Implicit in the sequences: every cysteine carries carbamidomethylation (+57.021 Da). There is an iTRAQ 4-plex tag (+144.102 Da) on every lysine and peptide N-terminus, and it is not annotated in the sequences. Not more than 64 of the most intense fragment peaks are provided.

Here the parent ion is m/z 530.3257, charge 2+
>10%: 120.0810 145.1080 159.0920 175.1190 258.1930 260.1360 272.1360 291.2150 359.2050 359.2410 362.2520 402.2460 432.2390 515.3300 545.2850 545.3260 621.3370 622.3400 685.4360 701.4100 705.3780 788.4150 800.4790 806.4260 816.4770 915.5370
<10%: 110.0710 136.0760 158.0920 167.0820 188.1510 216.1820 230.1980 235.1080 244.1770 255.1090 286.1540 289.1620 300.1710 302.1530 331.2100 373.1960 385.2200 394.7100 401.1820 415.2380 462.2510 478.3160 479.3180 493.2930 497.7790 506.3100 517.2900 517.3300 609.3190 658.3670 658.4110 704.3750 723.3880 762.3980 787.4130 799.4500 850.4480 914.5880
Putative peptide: VMGILINR - high
Mods: only the fixed ones | Molecular formula: C44[13C]3H86N13[15N]O11S | Calculated mass: 1058.6392 Da | Share of listed intensity explained: 32% | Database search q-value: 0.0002 | Measured neutral mass: 1058.637 Da | Order taken from the database: none
Fragment assignments: 145.1080 (intact tag), 158.0920 (y1-NH3), 175.1190 (y1), 216.1820 (a1), 244.1770 (b1), 272.1360 (y2-NH3), 289.1620 (y2), 302.1530 (MGI internal), 385.2200 (y3-NH3), 402.2460 (y3), 415.2380 (MGIL internal), 432.2390 (b3), 515.3300 (y4), 517.3300 (a4), 545.3260 (b4), 658.4110 (b5), 685.4360 (y6), 799.4500 (y7-NH3), 816.4770 (y7)

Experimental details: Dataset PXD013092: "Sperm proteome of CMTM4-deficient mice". The sample under study is from Mus musculus. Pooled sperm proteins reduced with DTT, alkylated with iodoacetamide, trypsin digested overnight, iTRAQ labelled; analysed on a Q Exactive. Proteolysis: trypsin. Note that the instrument was Q Exactive.